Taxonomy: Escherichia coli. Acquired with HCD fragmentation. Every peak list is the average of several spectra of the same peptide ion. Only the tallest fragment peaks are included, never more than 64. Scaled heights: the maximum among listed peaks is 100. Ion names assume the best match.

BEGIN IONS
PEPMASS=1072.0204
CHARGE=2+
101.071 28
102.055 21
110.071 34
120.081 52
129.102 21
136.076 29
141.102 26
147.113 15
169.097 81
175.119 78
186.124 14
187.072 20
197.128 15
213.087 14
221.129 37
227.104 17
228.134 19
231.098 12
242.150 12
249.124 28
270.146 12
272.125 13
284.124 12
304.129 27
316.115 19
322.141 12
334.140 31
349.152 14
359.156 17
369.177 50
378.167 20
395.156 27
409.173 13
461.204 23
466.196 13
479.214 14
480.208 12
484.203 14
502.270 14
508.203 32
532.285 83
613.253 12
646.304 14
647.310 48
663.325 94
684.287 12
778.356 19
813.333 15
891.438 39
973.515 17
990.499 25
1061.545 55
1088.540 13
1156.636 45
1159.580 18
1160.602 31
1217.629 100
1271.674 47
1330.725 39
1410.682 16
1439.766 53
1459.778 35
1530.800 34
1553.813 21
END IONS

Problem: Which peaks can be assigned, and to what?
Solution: y1+ 175.119, y6+ 663.325, y7+ 778.356, y8+ 891.438, y9+ 990.499, y10+ 1061.545, y11+ 1160.602, y12+ 1217.629, y13+ 1330.725, y14+ 1459.778, y15+ 1530.800, b2+ 187.072, b3+ 316.115, b5+ 484.203, b6+ 613.253, b7+ 684.287, b8+ 813.333, y6-NH3+ 646.304, b4-H2O+ 395.156, b5-H2O+ 466.196, a1+ 102.055, internal-GVA 228.134, internal-AEA 272.125, internal-GEP 284.124, internal-PAEA 369.177

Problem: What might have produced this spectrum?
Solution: EGEPAEAEIGVAVIDC[Carbamidomethyl]GGTLR - 99%

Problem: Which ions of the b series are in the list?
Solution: b2, b3, b5, b6, b7 and b8.

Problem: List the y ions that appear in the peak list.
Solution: y1, y6, y7, y8, y9, y10, y11, y12, y13, y14 and y15.

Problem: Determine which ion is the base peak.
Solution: It is y12+ at m/z 1217.629: the last 12 residues (GVAVIDCGGTLR), charge 1+.

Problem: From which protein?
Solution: PTS system glucitol/sorbitol-specific EIIB component (srlE, P56580), residues 56 to 76.